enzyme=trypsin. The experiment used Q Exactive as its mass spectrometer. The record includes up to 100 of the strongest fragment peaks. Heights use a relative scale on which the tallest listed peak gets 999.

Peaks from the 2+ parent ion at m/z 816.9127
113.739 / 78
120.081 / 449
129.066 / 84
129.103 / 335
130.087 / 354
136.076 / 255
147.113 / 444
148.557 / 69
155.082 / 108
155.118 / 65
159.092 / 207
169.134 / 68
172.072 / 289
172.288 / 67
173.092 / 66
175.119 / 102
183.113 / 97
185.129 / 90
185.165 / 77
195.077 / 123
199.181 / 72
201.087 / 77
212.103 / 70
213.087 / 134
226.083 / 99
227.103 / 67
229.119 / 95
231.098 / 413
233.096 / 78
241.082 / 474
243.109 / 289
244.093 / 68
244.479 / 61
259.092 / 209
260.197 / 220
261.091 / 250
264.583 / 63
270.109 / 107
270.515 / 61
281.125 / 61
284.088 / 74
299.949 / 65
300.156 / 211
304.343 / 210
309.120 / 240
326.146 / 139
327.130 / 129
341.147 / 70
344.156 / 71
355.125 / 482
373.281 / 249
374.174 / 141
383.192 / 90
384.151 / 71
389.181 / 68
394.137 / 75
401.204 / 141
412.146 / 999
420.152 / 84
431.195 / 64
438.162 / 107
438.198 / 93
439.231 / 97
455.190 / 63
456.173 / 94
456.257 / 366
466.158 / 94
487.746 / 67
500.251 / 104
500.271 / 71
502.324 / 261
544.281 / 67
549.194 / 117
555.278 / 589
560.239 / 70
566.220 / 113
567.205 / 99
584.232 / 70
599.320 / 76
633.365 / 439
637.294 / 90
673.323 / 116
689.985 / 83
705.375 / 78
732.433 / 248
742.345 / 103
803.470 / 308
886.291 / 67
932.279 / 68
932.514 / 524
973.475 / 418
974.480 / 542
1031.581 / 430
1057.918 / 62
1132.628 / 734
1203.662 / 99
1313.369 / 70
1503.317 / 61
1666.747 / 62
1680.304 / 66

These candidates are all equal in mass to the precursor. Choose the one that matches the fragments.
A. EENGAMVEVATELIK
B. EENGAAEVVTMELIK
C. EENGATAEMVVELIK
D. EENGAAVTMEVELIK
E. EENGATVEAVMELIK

Answer: E (EENGATVEAVMELIK). Matched b and y fragment ions: 7 for A, 8 for B, 8 for C, 7 for D and 12 for E.

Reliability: confident, 99%
Fragment annotation:
int GA: 129.066
y1-H2O: 129.103
y1-NH3: 130.087
y1: 147.113
int AT-H2O: 155.082
int NG: 172.072
int AT: 173.092
int EA: 201.087
int EN-H2O: 226.083
int VE: 229.119
a2: 231.098
int ME-CO: 233.096
b2-H2O: 241.082
int NGA: 243.109
int EN: 244.093
b2: 259.092
y2: 260.197
int ME: 261.091
int VEA: 300.156
int NGAT: 344.156
b3-H2O: 355.125
y3: 373.281
int MEL: 374.174
int ATVE: 401.204
b4-H2O: 412.146
int EAVM: 431.195
y4: 502.324
b6-H2O: 584.232
y5: 633.365
y6: 732.433
y7: 803.470
y8: 932.514
y9: 1031.581
y10: 1132.628
y11: 1203.662